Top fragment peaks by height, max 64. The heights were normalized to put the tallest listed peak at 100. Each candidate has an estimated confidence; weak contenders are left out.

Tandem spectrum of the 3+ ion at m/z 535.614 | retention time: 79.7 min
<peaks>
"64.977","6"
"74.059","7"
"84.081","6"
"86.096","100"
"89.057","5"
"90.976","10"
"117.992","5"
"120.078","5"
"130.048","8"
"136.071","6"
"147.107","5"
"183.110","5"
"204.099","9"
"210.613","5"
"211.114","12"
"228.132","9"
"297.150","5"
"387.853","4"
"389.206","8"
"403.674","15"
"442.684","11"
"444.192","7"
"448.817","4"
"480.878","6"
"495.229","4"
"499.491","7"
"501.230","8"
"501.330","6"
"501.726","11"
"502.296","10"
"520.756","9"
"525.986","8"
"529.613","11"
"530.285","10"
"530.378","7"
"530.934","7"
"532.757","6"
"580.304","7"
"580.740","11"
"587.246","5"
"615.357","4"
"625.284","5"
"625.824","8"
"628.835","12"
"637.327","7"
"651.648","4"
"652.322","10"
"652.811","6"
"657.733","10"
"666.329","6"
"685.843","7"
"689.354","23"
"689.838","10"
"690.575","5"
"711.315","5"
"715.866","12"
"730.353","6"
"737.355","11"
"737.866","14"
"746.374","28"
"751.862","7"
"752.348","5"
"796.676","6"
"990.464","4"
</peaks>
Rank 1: no confident match

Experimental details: Taxonomy: Haloferax mediterranei ATCC 33500. Sample details: strain: R-4 (ATCC 33500); material: membrane fraction (detergent micelles); genotype: wild type; treatment: anaerobic with 50 mM nitrate (denitrifying); time: 6 days anaerobic incubation; medium: 20% salt water with 0.5% yeast extract; extract: Triton X-100 solubilised membrane proteins; method: reversed-phase peptide LC, positive ESI QTOF, Auto MS/MS. The sample was digested using trypsin. Fragmentation method: CID.